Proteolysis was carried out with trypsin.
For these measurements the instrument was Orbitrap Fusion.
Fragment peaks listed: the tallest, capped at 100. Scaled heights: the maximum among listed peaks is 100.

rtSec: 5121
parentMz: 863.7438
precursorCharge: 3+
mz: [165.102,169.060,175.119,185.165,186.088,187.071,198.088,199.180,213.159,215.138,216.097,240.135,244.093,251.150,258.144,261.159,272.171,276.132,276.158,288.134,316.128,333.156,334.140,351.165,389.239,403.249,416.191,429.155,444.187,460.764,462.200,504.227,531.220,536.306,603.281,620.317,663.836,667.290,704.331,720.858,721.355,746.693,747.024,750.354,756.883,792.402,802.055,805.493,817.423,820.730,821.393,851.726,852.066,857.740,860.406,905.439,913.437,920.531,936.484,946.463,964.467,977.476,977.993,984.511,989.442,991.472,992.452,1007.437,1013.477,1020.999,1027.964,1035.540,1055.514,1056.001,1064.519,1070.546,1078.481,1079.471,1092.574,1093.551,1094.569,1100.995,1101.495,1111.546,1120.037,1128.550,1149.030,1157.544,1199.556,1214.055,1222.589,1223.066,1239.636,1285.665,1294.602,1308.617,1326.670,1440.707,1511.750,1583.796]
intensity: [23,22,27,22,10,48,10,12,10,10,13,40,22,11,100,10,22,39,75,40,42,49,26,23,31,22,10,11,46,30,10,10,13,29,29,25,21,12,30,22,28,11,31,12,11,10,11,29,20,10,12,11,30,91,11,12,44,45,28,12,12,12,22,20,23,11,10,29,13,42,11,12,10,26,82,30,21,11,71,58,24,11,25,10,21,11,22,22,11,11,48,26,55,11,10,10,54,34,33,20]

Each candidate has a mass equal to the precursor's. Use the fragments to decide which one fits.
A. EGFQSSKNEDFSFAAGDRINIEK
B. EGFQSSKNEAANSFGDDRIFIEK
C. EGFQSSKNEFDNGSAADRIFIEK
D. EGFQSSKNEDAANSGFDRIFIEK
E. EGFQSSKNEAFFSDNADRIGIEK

Choice B (EGFQSSKNEAANSFGDDRIFIEK). Counting the matched b and y ions gives 14 for A, 29 for B, 19 for C, 19 for D and 16 for E.

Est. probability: 99%
Peak identities: 169.06: b2-H2O, 186.09: internal AN, 187.07: b2, 198.09: internal QS-H2O, 216.10: internal QS, 244.09: internal NE, 258.14: y2-H2O, 261.16: internal IF, 276.13: internal FQ, 276.16: y2, 316.13: b3-H2O, 333.16: internal GFQ, 334.14: b3, 389.24: y3, 403.25: y6^2+, 444.19: b4-H2O, 460.76: y7^2+, 462.20: b4, 504.23: b9^2+, 531.22: b5-H2O, 536.31: y4, 620.32: y10^2+, 663.84: y11^2+, 667.29: b13-NH3^2+, 720.86: y12^2+, 721.36: y12^2+ iso1, 805.49: y6, 820.73: y22^3+, 857.74: prec-H2O^3+, 913.44: y16^2+, 920.53: y7, 977.48: y17^2+, 989.44: b9-H2O, 1007.44: b9, 1021.00: y18^2+, 1035.54: y8, 1055.51: y19-H2O^2+, 1056.00: y19-NH3^2+, 1064.52: y19^2+, 1078.48: b10, 1092.57: y9, 1101.00: b20^2+, 1101.50: b20^2+ iso1, 1120.04: y20-NH3^2+, 1128.55: y20^2+, 1149.03: b21-NH3^2+, 1157.54: b21^2+, 1239.64: y10, 1326.67: y11, 1440.71: y12, 1511.75: y13